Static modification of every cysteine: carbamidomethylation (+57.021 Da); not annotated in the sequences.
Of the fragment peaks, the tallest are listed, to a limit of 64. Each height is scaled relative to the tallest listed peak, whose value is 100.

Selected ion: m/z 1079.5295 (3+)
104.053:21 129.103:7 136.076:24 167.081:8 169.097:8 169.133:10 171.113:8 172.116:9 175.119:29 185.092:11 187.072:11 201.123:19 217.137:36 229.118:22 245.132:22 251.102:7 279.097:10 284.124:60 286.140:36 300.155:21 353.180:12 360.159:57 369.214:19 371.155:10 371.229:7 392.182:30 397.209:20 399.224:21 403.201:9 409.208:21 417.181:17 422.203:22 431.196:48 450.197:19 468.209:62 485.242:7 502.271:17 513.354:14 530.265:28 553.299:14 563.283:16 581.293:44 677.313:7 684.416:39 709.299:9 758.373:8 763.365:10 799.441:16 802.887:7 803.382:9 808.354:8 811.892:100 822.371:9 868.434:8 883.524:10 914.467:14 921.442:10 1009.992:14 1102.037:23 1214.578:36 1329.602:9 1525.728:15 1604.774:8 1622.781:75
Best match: MLDAVIDYLPSPADIPPVDGQDDDGNPIKR
Confidence: confident
Modified residues: none
Molecular formula: C141H222N36O49S
Explained intensity: 86%
Backbone bonds with an ion: 18 of 29
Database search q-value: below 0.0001
Source protein: Elongation factor G 1 (fusA1, Q7WRC7)
Residues: 278-307
Protein's organism: Bordetella bronchiseptica
Order not shown by the fragments: M1-L2, I6-D7, P10-S11, P12-D14, P17-V18, G20-D22, G25-N26, P27-K29
Fragment assignments: immonium M 104.053, immonium Y 136.076, PS-H2O internal 167.081, PA internal 169.097, AV internal 171.113, y1 175.119, PS internal 185.092, DA internal 187.072, LD-CO internal 201.123, a2 217.137, LD internal 229.118, b2 245.132, DY-CO internal 251.102, DY internal 279.097, PAD internal 284.124, DAV internal 286.140, LDA internal 300.155, PSPA internal 353.180, b3 360.159, SPAD internal 371.155, IDY internal 392.182, PADI internal 397.209, LDAV internal 399.224, a4 403.201, PPVD internal 409.208, b4 431.196, PSPAD internal 468.209, a5 502.271, y4 513.354, b5 530.265, PSPADI internal 581.293, y6 684.416, b7 758.373, y14++ 763.365, y7 799.441, y15-H2O++ 802.887, y15-NH3++ 803.382, y15++ 811.892, y16++ 868.434, y8 914.467, b8 921.442, y19++ 1009.992, y21++ 1102.037, y11 1214.578, y12 1329.602, y14 1525.728, y15-H2O 1604.774, y15 1622.781

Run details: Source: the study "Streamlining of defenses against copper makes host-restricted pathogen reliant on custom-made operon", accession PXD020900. Sample from Bordetella bronchiseptica. The sample: material: cells; medium: Stainer-Scholte medium. The sample was digested using trypsin. Acquired on Q Exactive.